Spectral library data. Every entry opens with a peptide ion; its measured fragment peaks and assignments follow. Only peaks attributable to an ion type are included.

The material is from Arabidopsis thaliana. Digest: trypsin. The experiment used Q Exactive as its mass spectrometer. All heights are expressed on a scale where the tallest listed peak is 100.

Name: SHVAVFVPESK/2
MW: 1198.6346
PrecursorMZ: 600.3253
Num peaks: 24
147.113 6 y_1
171.113 5 int(VA)
197.102 12 a_2
199.108 4 int(PE-CO)
216.134 4 y_2-H2O
225.098 100 b_2
227.103 8 int(PE)
234.145 27 y_2
237.135 4 int(HV)
270.180 5 int(VAV)
306.158 3 b_3-H2O
314.135 4 int(PES)
318.180 6 int(AVF)
324.166 39 b_3
395.203 24 b_4
460.240 78 y_4
476.256 4 b_5-H2O
494.273 11 b_5
559.309 8 y_5
641.339 15 b_6
706.377 14 y_6
740.414 22 b_7
805.447 12 y_7
876.482 45 y_8
P(correct): 99%